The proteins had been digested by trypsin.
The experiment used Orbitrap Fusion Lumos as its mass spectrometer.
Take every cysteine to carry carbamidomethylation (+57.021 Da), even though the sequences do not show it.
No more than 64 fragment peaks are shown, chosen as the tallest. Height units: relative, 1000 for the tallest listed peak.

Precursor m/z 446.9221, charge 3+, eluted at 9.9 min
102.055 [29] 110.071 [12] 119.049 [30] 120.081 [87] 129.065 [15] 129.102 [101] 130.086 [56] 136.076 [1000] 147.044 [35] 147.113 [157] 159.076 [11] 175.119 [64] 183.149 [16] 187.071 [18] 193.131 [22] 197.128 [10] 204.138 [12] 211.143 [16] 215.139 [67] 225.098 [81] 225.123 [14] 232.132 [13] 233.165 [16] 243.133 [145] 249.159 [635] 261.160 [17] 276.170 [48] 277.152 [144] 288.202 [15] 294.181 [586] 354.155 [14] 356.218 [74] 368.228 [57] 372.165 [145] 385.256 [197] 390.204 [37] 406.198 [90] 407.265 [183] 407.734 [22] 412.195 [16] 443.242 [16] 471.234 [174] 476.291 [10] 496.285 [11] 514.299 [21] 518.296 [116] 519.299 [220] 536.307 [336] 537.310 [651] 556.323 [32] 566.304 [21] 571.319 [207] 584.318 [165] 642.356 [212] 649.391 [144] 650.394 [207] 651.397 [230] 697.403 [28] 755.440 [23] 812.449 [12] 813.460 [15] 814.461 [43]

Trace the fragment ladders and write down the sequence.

Precursor m/z 446.9221 at 3+ works out to 1337.744 Da neutral mass.

Stepping through the y ions from the C-terminus, beginning from water plus a proton (19.018):
y1 175.119: +156.101 = R
y2 288.202: +113.083 = L/I
y3 385.256: +97.054 = P
y4 514.299: +129.043 = E
y5 571.319: +57.020 = G
y6 642.356: +71.037 = A
y7 755.440: +113.084 = L/I
Whole peptide (MH+) minus the last y ion: 583.31 = unidentified residues

b ions, from the N-terminus, starting at a proton (1.007):
b2 225.098: +224.091 = a gap, perhaps H + S
b3 372.165: +147.067 = F
b4 471.234: +99.069 = V
b5 584.318: +113.084 = L/I
b6 697.403: +113.085 = L/I

These steps get as far as <gap 224.091>FVLLAGEPLR, leaving the gaps open. I and L are not distinguished.

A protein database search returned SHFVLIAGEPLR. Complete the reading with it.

224.091 Da is SH, whose residues add up to 224.091.
The peptide's calculated mass is 1337.746 Da.

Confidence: 0.99
What each peak is:
immonium E	102.055
immonium H	110.071
immonium F	120.081
y1	175.119
y3++	193.131
b2	225.098
y2	288.202
b3-H2O	354.155
y3-NH3	368.228
b3	372.165
y3	385.256
a4	443.242
b4	471.234
y4-H2O	496.285
y4	514.299
a5	556.323
b5-H2O	566.304
y5	571.319
b5	584.318
y6	642.356
b6	697.403
y7	755.440